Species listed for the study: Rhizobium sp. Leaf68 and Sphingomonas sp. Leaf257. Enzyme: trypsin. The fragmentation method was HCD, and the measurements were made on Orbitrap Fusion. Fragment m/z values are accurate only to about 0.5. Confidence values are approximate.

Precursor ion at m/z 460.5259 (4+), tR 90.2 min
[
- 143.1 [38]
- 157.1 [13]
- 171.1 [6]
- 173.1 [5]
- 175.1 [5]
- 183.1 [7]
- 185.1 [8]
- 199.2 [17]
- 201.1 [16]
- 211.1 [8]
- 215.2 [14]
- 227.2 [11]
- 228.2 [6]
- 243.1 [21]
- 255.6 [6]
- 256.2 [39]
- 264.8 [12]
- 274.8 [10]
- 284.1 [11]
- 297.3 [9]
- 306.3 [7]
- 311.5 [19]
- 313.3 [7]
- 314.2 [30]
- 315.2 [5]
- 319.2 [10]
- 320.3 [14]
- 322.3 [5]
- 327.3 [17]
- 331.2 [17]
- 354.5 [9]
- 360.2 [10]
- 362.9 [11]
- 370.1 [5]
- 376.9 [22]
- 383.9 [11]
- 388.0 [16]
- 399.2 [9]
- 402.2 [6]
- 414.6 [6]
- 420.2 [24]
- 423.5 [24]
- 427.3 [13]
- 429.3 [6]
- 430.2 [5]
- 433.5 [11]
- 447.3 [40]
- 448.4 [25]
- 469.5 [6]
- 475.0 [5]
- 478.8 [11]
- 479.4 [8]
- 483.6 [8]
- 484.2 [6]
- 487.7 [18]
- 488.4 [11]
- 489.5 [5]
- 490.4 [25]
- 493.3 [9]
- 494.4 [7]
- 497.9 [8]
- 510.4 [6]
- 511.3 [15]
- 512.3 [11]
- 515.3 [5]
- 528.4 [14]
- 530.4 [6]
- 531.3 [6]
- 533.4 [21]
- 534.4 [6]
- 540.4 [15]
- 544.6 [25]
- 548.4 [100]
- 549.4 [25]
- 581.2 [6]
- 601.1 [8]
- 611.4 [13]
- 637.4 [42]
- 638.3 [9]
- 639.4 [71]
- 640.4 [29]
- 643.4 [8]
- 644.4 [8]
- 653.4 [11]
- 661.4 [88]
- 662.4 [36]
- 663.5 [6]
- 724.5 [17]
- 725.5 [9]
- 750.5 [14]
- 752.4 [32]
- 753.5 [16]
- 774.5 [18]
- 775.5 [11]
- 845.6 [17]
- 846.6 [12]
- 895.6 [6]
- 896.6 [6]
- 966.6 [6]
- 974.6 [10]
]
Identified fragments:
143.1 a(2)
171.1 b(2)
256.2 b(5)(2+)
274.8 y(5)(2+)
320.3 b(6)(2+)
327.3 b(3)
331.2 y(6)(2+)
360.2 y(3)
376.9 b(7)(2+)
388.0 y(7)(2+)
423.5 y(8)(2+)
429.3 y(4)-H2O
433.5 b(8)(2+)
447.3 y(4)
487.7 y(9)(2+)
493.3 b(5)-H2O
497.9 b(9)(2+)
511.3 b(5)
530.4 y(5)-H2O
531.3 y(5)-NH3
533.4 b(10)(2+)
544.6 y(10)(2+)
548.4 y(5)
549.4 y(5)+i
601.1 y(11)(2+)
611.4 a(6)
637.4 b(12)-H2O(2+)
639.4 b(6)
640.4 b(6)+i
643.4 y(6)-H2O
644.4 y(6)-NH3
661.4 y(6)
662.4 y(6)+i
724.5 a(7)
752.4 b(7)
753.5 b(7)+i
774.5 y(7)
775.5 y(7)+i
845.6 y(8)
974.6 y(9)
Top hit: VARPSQLLEAILTSGRK
Confidence: 0.99
Mods: none
Molecular formula: C80H143N25O24
Calculated monoisotopic mass: 1838.0738 Da
Mass error: +0.4 ppm
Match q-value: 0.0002
Protein match: DNA gyrase subunit B (gyrB, A0A147I3A0)
Position in protein: 742-758